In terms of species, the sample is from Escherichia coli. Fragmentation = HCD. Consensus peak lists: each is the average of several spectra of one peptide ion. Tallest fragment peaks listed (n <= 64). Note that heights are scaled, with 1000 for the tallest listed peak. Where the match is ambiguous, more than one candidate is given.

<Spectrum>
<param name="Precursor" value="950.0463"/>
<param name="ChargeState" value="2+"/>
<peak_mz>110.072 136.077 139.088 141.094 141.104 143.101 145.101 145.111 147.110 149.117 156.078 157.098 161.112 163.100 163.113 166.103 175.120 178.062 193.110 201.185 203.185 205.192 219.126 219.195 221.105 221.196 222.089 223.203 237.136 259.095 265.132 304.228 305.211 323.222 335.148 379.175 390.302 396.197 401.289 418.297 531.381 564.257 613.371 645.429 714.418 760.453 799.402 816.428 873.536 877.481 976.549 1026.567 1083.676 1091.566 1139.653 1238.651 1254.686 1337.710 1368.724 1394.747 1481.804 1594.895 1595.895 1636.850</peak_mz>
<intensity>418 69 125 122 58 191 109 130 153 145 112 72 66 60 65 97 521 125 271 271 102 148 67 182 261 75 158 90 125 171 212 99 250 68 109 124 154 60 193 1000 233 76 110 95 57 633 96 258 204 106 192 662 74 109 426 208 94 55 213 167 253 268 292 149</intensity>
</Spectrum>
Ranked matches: {"[iTRAQ8plex]-LINDIPLPGTTGVER": "99%"}
Modifications: an iTRAQ 8-plex tag on the N-terminus
Elemental formula: C77[13C]7H143N22[15N]O26
Theoretical neutral mass: 1898.0780 Da
Backbone bonds with an ion: 7 of 14
Taxon: Escherichia coli
Identified fragments:
- int GV, 157.098
- y1, 175.120
- tag ion, 305.211
- a1, 390.302
- b1, 418.297
- b2, 531.381
- b3, 645.429
- b4, 760.453
- y8-NH3, 799.402
- y8, 816.428
- b5, 873.536
- y10, 1026.567
- b7, 1083.676
- y11, 1139.653
- y12, 1254.686
- y13, 1368.724
- y14, 1481.804